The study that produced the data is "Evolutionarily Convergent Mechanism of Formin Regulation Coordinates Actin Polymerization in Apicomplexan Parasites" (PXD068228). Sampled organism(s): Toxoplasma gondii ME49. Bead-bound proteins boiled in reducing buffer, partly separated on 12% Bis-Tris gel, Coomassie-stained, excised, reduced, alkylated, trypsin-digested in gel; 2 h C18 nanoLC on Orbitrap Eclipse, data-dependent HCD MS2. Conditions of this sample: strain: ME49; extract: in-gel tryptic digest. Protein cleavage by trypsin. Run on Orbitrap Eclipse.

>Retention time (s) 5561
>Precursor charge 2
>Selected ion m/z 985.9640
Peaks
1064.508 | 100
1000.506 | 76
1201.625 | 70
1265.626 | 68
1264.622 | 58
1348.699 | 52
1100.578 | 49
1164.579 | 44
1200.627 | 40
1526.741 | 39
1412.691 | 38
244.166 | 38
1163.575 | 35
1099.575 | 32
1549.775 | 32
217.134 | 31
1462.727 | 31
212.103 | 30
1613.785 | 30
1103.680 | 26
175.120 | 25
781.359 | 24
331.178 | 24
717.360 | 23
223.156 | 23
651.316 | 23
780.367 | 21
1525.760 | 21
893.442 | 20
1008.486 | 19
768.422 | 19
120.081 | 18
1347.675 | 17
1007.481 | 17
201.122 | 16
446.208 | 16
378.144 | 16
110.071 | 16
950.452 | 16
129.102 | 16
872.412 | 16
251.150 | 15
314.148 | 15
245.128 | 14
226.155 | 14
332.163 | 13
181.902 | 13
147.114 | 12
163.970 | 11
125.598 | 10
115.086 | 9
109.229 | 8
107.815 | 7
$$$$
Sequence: GGPFSNFTVGNLESLM[+15.9949]ER (very high)
Calculated mass: 1969.9204 Da; Explained intensity: 46%; Source protein: Rhoptry metalloprotease toxolysin TLN1 (TLN1, S8G9G0); Organism: Toxoplasma gondii; Neutral mass: 1969.913 Da
Marked peaks:
y1: 175.120
y5: 651.316
y6: 780.367
y7: 893.442
y8: 1007.481
y9: 1064.508
y10: 1163.575
y11: 1264.622
y13: 1525.760
b3: 212.103
b5: 446.208
y9-CH4SO: 1000.506
y10-CH4SO: 1099.575
y11-CH4SO: 1200.627
int(PFS): 332.163
imm. F: 120.081
y8 M+1: 1008.486
y10 M+1: 1164.579
y11 M+1: 1265.626